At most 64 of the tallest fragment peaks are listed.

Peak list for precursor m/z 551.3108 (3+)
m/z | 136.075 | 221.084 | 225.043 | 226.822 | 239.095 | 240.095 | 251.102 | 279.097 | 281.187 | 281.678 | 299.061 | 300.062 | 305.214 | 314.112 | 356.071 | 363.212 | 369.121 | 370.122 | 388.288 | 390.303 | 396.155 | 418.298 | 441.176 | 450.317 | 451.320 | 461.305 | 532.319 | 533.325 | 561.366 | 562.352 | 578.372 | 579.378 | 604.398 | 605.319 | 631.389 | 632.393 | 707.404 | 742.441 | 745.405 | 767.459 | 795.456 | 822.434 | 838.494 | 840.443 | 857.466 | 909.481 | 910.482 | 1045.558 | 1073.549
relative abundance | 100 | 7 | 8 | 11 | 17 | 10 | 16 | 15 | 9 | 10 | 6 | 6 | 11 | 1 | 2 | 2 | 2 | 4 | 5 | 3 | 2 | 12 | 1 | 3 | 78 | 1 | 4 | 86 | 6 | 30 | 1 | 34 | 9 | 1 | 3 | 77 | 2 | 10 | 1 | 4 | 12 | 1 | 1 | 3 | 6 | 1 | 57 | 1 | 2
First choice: (+304.21)-LDVYDYQK(+304.21)
Confidence in the match: 99%
Mods: a TMTpro tag on the N-terminus and a TMTpro tag on K8
Chemical formula: C64[13C]14H120N12[15N]4O22
Monoisotopic mass: 1650.9114 Da
Mass error: -0.5 ppm
Share of listed intensity explained: 84%
Cleavages seen: 7 of 7
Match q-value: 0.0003
Taxon: Bdellovibrio bacteriovorus
Measured neutral mass: 1650.911 Da
Fragment ions: 136.08 immonium Y | 251.10 int YD-CO | 279.10 int YD | 281.68 y2-NH3(2+) | 305.21 cleaved tag | 363.21 y3-NH3(2+) | 390.30 a1 | 418.30 b1 | 451.32 y1 | 533.33 b2 | 561.37 y2-H2O | 562.35 y2-NH3 | 579.38 y2 | 604.40 a3 | 632.39 b3 | 742.44 y3 | 767.46 a4 | 795.46 b4 | 840.44 y4-NH3 | 857.47 y4 | 910.48 b5 | 1045.56 a6 | 1073.55 b6

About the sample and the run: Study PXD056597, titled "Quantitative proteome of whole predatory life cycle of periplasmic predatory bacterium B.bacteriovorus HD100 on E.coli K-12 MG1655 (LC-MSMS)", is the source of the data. Sampled organism(s): Bdellovibrio bacteriovorus HD100. Sample conditions: strain: HD100 and K-12 MG1655; material: cell pellet; genotype: wild type; medium: Ca/HEPES buffer. Peptides were generated by digestion with trypsin. Acquired on Orbitrap Fusion Lumos.